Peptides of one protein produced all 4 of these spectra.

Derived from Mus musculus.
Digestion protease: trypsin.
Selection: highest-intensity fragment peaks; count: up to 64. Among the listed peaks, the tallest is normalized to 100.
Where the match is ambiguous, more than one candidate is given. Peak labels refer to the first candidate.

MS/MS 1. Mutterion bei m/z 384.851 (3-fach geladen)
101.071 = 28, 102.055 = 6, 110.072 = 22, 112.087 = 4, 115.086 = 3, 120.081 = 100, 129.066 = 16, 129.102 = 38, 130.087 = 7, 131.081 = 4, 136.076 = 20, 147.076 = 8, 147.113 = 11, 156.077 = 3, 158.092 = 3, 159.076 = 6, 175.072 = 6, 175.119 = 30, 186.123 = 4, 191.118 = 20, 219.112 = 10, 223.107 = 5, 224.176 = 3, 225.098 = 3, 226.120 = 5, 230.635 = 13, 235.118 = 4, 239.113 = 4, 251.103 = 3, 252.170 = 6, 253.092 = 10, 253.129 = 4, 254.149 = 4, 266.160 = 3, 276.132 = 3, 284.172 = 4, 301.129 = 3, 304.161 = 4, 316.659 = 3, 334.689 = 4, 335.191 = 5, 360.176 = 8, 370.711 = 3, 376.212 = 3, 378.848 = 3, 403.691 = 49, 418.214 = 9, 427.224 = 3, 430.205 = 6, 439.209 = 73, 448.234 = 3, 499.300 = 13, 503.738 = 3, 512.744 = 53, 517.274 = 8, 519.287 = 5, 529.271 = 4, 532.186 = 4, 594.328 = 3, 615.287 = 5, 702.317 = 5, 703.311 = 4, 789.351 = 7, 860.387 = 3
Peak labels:
y1: 175.119
y2: 304.161
y3++: 230.635
y5++: 316.659
y6++: 360.176
y7++: 403.691
y8++: 439.209
y9++: 512.744
b2: 129.066
b3: 276.132
y1-NH3: 158.092
y5-NH3: 615.287
y6-NH3: 702.317
y7-NH3: 789.351
y8-NH3: 860.387
y8-H2O++: 430.205
y9-H2O++: 503.738
a2: 101.071
parent-H2O+++: 378.848
internal AS-CO: 131.081
internal SS-CO: 147.076
internal AS: 159.076
internal SS: 175.072
internal AF-CO: 191.118
internal AF: 219.112
E immonium: 102.055
R-NH3 immonium: 112.087
F immonium: 120.081
Interpretation: GAFASSGDRER 99%

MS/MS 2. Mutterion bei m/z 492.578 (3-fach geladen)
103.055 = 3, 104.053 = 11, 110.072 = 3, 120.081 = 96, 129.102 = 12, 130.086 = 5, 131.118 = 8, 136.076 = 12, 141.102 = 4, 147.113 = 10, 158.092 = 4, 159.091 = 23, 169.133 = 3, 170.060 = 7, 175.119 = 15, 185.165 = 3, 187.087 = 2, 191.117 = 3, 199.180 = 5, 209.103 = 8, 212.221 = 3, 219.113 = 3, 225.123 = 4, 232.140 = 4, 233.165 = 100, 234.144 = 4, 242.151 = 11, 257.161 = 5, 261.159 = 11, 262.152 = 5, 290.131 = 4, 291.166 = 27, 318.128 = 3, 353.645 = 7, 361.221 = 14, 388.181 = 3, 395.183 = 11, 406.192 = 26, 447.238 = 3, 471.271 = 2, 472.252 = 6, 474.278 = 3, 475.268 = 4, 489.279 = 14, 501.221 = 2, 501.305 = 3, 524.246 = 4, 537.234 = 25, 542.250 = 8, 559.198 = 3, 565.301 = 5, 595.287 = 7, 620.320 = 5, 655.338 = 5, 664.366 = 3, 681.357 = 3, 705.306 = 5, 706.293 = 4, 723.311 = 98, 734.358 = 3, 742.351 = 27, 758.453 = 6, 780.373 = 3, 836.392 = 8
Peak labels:
y1: 175.119
y2: 262.152
y3: 361.221
y4: 489.279
y5: 620.320
y6: 734.358
b2: 209.103
b3: 395.183
b4: 542.250
b5: 655.338
y1-NH3: 158.092
y4-H2O: 471.271
y4-NH3: 472.252
b4-H2O: 524.246
M immonium: 104.053
H immonium: 110.072
F immonium: 120.081
W immonium: 159.091
Interpretation: AHWFISNMQVSR 99%
Another precursor seems to contribute: FIWMDGSK, 2+, precursor 492.24. Ions: y1 147.113, y2 234.144, b2 261.159, y3 291.166, y4 406.192, b3 447.238, y5 537.234, y6 723.311, y7 836.392

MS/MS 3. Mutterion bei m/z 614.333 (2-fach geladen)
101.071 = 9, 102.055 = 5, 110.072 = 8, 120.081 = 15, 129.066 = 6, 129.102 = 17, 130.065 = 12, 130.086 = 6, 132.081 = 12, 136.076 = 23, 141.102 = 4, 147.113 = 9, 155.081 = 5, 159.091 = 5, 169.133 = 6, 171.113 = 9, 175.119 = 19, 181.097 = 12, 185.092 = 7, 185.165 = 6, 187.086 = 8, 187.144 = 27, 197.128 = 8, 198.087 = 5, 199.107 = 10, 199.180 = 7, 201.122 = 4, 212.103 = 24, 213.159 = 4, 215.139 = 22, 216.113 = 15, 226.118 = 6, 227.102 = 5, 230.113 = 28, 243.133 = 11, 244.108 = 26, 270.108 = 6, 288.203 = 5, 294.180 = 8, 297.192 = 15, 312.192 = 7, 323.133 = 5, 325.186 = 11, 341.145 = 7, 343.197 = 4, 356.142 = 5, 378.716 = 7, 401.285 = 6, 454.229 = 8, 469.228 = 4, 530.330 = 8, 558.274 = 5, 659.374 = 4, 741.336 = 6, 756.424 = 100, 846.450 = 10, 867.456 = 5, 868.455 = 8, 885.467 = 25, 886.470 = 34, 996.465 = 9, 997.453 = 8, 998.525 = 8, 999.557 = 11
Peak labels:
y1: 175.119
y2: 288.203
y3: 401.285
y4: 530.330
y5: 659.374
y6: 756.424
y6++: 378.716
y7: 885.467
b2: 129.066
b3: 230.113
b4: 343.197
y7-H2O: 867.456
b3-H2O: 212.103
b4-H2O: 325.186
b5-H2O: 454.229
a2: 101.071
internal EPE: 356.142
internal LEPE: 469.228
E immonium: 102.055
Interpretation: GATLEPEELLR 99%

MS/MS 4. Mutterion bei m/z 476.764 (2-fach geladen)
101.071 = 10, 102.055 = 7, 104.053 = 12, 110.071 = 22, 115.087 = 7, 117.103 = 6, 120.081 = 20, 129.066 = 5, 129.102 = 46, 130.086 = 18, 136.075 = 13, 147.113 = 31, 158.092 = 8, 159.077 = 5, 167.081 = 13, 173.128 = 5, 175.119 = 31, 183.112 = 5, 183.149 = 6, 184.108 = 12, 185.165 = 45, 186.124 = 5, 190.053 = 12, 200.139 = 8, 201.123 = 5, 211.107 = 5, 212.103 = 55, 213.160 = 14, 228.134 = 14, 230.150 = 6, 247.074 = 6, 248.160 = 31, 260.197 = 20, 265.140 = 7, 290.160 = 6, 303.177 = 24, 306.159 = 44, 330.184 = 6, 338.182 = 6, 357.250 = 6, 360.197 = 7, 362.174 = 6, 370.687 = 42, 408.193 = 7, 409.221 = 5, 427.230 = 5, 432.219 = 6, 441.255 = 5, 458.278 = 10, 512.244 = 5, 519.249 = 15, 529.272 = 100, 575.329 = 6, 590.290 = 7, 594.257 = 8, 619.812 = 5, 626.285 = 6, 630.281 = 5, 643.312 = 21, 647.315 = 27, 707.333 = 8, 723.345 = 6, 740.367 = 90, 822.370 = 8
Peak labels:
y1: 175.119
y2: 303.177
y3: 432.219
y4: 529.272
y4++: 265.140
y5: 643.312
y6: 740.367
y6++: 370.687
y7++: 427.230
b2: 213.160
y1-NH3: 158.092
y4-NH3: 512.244
y5-NH3: 626.285
y6-NH3: 723.345
y6-NH3++: 362.174
a2: 185.165
internal PN-CO: 184.108
internal PN: 212.103
Q immonium: 101.071
E immonium: 102.055
Interpretation: VLPNPEQR 99%

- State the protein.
  Tapasin-related protein (Tapbpl, Q8VD31).

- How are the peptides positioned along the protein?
  GAFASSGDRER (53-63), AHWFISNMQVSR (144-155), GATLEPEELLR (257-267), VLPNPEQR (404-411).

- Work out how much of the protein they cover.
  42 out of 451 residues (9%).